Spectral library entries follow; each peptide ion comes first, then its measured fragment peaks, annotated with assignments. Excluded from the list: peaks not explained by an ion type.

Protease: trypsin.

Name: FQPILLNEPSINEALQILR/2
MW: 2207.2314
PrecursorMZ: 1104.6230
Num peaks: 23
175.118 2 y1
183.149 7 internal PI-CO
211.144 9 internal PI
259.107 2 b2-NH3
276.134 15 b2
288.203 2 y2
324.228 18 internal PIL
437.314 1 internal PILL
458.276 2 a4
486.271 2 b4
529.347 1 y4
599.356 3 b5
627.364 1 y11++
680.396 8 internal PILLNE
713.462 2 y6
955.531 4 b8
958.544 1 y17-NH3++
1253.719 100 y11
1382.760 15 y12
1496.804 42 y13
1609.897 22 y14
1722.967 19 y15
1933.110 8 y17
Conf.: high, 99%